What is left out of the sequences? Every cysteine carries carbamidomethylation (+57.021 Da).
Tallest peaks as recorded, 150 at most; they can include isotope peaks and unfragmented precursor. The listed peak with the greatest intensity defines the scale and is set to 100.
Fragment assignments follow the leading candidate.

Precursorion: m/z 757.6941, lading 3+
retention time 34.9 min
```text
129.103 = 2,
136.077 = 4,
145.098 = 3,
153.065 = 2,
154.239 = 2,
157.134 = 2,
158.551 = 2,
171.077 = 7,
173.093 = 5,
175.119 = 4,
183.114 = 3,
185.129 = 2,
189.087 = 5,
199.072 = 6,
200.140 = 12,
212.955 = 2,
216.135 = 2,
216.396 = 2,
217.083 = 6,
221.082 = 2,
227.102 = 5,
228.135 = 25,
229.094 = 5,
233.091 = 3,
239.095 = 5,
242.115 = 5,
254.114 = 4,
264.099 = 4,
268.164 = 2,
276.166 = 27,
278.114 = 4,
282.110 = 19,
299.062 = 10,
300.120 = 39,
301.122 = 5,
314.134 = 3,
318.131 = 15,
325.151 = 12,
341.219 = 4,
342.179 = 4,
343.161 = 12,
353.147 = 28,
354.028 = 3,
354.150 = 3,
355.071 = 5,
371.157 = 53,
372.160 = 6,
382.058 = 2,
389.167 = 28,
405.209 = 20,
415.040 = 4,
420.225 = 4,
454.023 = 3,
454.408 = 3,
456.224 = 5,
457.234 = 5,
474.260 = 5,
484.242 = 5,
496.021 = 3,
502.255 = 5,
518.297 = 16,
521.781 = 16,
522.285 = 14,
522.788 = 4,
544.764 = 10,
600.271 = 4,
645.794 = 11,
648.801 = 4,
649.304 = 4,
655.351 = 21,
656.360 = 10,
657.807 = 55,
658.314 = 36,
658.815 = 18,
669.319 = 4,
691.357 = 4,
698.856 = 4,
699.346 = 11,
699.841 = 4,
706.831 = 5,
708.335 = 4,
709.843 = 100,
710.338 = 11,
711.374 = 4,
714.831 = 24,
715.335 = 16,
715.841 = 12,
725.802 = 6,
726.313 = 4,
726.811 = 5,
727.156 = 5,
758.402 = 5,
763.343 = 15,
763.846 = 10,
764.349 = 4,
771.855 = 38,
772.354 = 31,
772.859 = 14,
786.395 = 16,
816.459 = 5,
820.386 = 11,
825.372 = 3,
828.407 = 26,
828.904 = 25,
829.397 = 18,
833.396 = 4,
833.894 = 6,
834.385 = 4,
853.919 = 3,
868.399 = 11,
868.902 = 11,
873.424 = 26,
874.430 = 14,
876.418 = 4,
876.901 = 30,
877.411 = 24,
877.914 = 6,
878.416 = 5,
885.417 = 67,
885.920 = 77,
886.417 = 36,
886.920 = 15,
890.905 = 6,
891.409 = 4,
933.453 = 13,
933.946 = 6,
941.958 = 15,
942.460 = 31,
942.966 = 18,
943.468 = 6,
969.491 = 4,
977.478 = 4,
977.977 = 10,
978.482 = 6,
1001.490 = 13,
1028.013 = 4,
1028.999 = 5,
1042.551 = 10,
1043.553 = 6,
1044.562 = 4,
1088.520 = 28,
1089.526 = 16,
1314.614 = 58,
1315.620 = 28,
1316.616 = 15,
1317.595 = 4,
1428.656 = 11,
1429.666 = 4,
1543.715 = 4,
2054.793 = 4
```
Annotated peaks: TA-CO internal 145.098, AI-CO internal 157.134, TA internal 173.093, y1 175.119, AI internal 185.129, a2 189.087, b2-H2O 199.072, IN-CO internal 200.140, b2 217.083, PE internal 227.102, IN internal 228.135, NN internal 229.094, y2 276.166, b3-H2O 300.120, b3-H2O isotope 301.122, PES internal 314.134, b3 318.131, INL internal 341.219, NLN internal 342.179, b4-H2O 371.157, b4-H2O isotope 372.160, b4 389.167, y3 405.209, NLNN internal 456.224, a5 474.260, b5-H2O 484.242, b5 502.255, y4 518.297, y9++ 544.764, y10-H2O++ 600.271, y11-H2O++ 648.801, y11-NH3++ 649.304, y5 655.351, y5 isotope 656.360, y11++ 657.807, y11++ isotope 658.314, y11++ 2nd isotope 658.815, b7-H2O 711.374, y12++ 714.831, y12++ isotope 715.335, y12++ 2nd isotope 715.841, y13-NH3++ 763.343, y13-NH3++ isotope 763.846, y13-NH3++ 2nd isotope 764.349, y13++ 771.855, y13++ isotope 772.354, y13++ 2nd isotope 772.859, y6 786.395, y14++ 828.407, y14++ isotope 828.904, b16-H2O++ 868.399, b16-H2O++ isotope 868.902, y7 873.424, y7 isotope 874.430, y15-H2O++ 876.418, y15-NH3++ 876.901, y15++ 885.417, y15++ isotope 885.920, y15++ 2nd isotope 886.417, y15++ 3rd isotope 886.920, y16-NH3++ 933.453, y16-NH3++ isotope 933.946, y16++ 941.958, y16++ isotope 942.460, y16++ 2nd isotope 942.966, y16++ 3rd isotope 943.468, y17++ 977.478, y8 1001.490, y18++ 1028.013, y9 1088.520, y9 isotope 1089.526, y11 1314.614, y11 isotope 1315.620, y11 2nd isotope 1316.616, y12 1428.656, y12 isotope 1429.666
Best match: Q(deam)STAINLNNPESQSMHLETR - 0.99
Mods: deamidation on Q1
Elemental formula: C92H151N29O36S
Error: +0.3 ppm
Cleavages seen: 17 of 19
From protein: Eukaryotic translation initiation factor 3 subunit A (EIF3A, Q14152)
Position in protein: 214-233
Taxon: Homo sapiens
Observed mass: 2270.060 Da
Order not fixed by the main ion series: Q1-S2, P10-E11

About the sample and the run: Sample: Homo sapiens. Acquired with HCD fragmentation.